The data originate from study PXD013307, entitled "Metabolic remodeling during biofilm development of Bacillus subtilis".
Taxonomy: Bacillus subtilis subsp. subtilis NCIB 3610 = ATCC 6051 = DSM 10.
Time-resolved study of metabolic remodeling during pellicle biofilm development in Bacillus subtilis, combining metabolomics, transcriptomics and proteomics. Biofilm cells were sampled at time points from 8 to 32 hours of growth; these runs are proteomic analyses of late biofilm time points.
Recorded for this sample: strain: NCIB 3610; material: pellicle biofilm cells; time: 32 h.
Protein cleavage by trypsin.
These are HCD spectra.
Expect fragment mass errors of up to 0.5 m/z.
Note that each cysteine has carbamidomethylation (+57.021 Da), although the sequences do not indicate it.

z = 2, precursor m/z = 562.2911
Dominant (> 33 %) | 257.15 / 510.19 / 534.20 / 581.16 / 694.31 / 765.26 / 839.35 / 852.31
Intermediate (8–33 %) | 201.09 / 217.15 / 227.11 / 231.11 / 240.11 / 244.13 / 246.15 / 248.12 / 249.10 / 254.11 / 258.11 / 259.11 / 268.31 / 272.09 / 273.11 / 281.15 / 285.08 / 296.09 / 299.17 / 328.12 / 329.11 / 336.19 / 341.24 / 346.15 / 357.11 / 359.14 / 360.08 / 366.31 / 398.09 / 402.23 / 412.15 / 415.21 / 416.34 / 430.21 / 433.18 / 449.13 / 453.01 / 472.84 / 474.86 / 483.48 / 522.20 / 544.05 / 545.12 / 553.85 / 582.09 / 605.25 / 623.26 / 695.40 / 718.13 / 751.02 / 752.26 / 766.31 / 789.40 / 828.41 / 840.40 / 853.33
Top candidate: TGLSALAGYDR
Posterior probability: 99%
Mods: none
Bond coverage: 6 of 10
Source protein: Citrate/2-methylcitrate synthase (mmgD, P45858)
Residues: 101-111
Residues the ladder does not order: T1-L3, Y9-R11
Fragment annotation: 244.13 (a(3)); 254.11 (b(3)-18); 272.09 (b(3)); 359.14 (b(4)); 412.15 (b(5)-18); 430.21 (b(5)); 453.01 (y(3)); 510.19 (y(4)); 581.16 (y(5)); 582.09 (y(5) 13C); 694.31 (y(6)); 695.40 (y(6) 13C); 765.26 (y(7)); 766.31 (y(7) 13C); 852.31 (y(8)); 853.33 (y(8) 13C)